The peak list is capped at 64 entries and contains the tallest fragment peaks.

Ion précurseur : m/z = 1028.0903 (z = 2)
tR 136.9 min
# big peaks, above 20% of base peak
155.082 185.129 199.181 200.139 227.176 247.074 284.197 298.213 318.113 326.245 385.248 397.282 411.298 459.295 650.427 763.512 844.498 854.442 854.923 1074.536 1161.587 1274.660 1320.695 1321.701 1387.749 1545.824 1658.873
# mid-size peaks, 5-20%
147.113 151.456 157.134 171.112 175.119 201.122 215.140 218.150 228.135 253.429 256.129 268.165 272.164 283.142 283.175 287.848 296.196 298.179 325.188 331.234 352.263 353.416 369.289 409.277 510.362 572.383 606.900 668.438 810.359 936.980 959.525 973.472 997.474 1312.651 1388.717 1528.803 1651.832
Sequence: LLVALGTLISDDSNAIQLAK (confidence 99%)
Mods: none | Elemental formula: C91H159N23O30 | Calculated monoisotopic mass: 2054.1623 Da | Precursor mass error: +1.8 ppm | Bonds covered: 15 of 19 | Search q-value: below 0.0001 | Source protein: Phospholipase A-2-activating protein (Plaa, P27612) | Organism: Mus musculus | Precursor neutral mass: 2054.166 Da | Order not fixed by the main ion series: G6-T7, S13-A15
Peak annotations: y1 = 147.113, y2 = 218.150, y3 = 331.234, y4 = 459.295, y5 = 572.383, y8 = 844.498, y9 = 959.525, y10 = 1074.536, y11 = 1161.587, y12 = 1274.660, y13 = 1387.749, y15 = 1545.824, b2 = 227.176, b3 = 326.245, b4 = 397.282, b5 = 510.362, b7 = 668.438, y2-H2O = 200.139, y2-NH3 = 201.122, y15-NH3 = 1528.803, b7-H2O = 650.427, b8-H2O = 763.512, a2 = 199.181, a4 = 369.289, AL-CO internal = 157.134, VA internal = 171.112, AL internal = 185.129, TL internal = 215.140, LVA internal = 284.197, LGTL internal = 385.248

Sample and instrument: Organism of origin: Mus musculus. Digest: trypsin. Fragmentation: HCD; instrument: Q Exactive Plus.